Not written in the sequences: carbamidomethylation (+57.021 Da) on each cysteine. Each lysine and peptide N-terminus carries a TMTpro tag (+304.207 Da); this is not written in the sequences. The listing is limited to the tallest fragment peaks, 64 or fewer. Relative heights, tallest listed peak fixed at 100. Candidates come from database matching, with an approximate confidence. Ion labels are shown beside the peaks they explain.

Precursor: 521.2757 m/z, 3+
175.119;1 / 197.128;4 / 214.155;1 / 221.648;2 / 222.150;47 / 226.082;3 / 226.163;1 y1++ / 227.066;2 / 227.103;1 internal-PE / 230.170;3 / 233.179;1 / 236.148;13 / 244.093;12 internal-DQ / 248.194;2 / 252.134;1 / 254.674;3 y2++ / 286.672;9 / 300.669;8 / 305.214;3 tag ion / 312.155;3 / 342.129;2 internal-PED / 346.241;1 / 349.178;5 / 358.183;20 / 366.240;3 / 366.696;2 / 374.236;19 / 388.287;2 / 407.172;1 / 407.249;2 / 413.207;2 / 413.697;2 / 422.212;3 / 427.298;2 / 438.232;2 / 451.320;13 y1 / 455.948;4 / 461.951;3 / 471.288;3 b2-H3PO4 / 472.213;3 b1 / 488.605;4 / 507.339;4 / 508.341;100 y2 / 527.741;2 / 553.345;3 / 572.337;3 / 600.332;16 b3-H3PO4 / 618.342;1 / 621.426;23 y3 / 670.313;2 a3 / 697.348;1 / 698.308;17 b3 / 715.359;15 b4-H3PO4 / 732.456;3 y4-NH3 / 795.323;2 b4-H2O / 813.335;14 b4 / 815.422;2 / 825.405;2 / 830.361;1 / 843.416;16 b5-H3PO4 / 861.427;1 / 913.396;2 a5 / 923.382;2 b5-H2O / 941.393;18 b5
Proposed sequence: S(ph)PEDQLGK [99%]
Modifications: phosphorylation on S1 | Chemical formula: C52[13C]14H111N12[15N]4O24P | Matched intensity: 58% | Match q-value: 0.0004 | Source protein: Protein TASOR (TASOR, Q9UK61) | Residues: 927-934 | Protein's organism: Homo sapiens | Neutral mass: 1560.805 Da

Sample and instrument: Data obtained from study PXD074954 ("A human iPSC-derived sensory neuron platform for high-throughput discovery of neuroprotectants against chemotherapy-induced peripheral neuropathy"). The sample material stems from Homo sapiens. Recorded for this sample: run type: fraction series; extract: Fe-NTA phosphopeptide enrichment; fraction: 21. Protein cleavage by trypsin. The instrument in this experiment was Orbitrap Ascend; ions were fragmented by HCD.